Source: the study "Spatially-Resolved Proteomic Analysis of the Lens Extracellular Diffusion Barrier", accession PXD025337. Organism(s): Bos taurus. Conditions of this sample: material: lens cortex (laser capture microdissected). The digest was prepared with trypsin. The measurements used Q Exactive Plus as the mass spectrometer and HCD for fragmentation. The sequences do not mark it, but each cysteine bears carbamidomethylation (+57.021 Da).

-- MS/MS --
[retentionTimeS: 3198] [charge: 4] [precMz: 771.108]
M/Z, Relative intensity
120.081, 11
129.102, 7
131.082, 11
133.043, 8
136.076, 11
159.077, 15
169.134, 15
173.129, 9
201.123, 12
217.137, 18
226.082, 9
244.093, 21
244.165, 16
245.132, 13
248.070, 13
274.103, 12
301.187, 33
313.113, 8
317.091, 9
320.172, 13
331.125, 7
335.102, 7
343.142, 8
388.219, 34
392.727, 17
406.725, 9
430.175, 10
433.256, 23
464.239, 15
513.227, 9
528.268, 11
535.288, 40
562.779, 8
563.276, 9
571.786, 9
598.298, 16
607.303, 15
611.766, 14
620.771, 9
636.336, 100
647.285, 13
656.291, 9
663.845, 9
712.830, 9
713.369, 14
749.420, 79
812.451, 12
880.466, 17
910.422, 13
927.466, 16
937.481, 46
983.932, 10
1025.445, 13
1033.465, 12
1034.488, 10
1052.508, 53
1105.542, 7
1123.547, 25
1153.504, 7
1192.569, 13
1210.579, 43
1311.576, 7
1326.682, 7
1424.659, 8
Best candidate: YRLPS[Phospho]NVDQSALSCSLSADGMLTFSGPK
Chance of being right: 0.98
Next best: none close
Molecular formula: C128H206N35O47PS2 | Monoisotopic mass: 3080.3984 Da | Explained intensity: 87% | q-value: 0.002 | Protein match: Alpha-crystallin A chain (CRYAA, P02470) | Species: Bos taurus | Neutral mass: 3080.403 Da | Order not fixed by the main ion series: Y1-R2, P4-V7, S13-L16, P27-K28
Marked peaks:
244.165,y2
301.187,y3
388.219,y4
535.288,y5
636.336,y6
749.420,y7
880.466,y8
937.481,y9
1052.508,y10
1123.547,y11
1210.579,y12
320.172,b2
433.256,b3
910.422,b7
1025.445,b8
513.227,b8^2
1153.504,b9
620.771,b10^2
1311.576,b11
656.291,b11^2
1424.659,b12
712.830,b12^2
129.102,y1-H2O
1105.542,y11-H2O
1192.569,y12-H2O
713.369,b6-H3PO4
406.725,b7-H3PO4^2
927.466,b8-H3PO4
464.239,b8-H3PO4^2
528.268,b9-H3PO4^2
571.786,b10-H3PO4^2
611.766,b10-H2O^2
607.303,b11-H3PO4^2
647.285,b11-H2O^2
1326.682,b12-H3PO4
663.845,b12-H3PO4^2
131.082,int(SA-CO)
159.077,int(SA)
173.129,int(LS-CO)
201.123,int(LS)
217.137,int(ML-CO)
244.093,int(DQ)
245.132,int(ML)
248.070,int(SC)
274.103,int(SAD)
313.113,int(DQS-H2O)
317.091,int(SCS-H2O)
331.125,int(DQS)
335.102,int(SCS)
120.081,imm F
133.043,imm C(cam)
136.076,imm Y